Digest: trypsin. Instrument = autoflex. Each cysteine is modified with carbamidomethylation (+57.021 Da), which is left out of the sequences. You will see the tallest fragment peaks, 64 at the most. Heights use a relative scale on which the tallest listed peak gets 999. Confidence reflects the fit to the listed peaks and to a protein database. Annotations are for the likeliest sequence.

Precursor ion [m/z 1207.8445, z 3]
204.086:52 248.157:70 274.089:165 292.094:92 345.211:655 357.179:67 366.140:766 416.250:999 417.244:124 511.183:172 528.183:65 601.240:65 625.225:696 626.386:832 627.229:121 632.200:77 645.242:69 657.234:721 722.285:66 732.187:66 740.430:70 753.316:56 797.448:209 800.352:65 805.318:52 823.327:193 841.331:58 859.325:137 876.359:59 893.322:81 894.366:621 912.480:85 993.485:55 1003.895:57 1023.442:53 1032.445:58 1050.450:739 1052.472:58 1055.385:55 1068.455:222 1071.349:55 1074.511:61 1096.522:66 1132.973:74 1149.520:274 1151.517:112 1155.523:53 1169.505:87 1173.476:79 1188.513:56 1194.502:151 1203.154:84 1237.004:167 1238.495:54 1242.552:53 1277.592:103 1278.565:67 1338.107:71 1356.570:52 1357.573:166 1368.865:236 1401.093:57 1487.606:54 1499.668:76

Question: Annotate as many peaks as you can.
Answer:
ion	m/z
y2	248.157
y3	345.211
internal VQE	357.179
y4	416.250
b4	511.183
b5	625.225
y6	626.386
b6	722.285
y7	740.430
y8	797.448
y14^2+	800.352
b7-H2O	805.318
b7	823.327
b8-H2O	876.359
b8	894.366
y9	912.480
b10-H2O	1032.445
b10	1050.450
y11-H3PO4	1096.522
b11	1149.520
y11	1194.502
y21^2+	1237.004
b12	1277.592
y12	1357.573

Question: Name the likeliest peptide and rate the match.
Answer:
1. YM[Oxidation]AENPTAGVVQEEEEDNLEYDS[Phospho]DGNPIAPTK (prob. 98%)

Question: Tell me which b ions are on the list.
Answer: b4, b5, b6, b7, b8, b10, b11 and b12.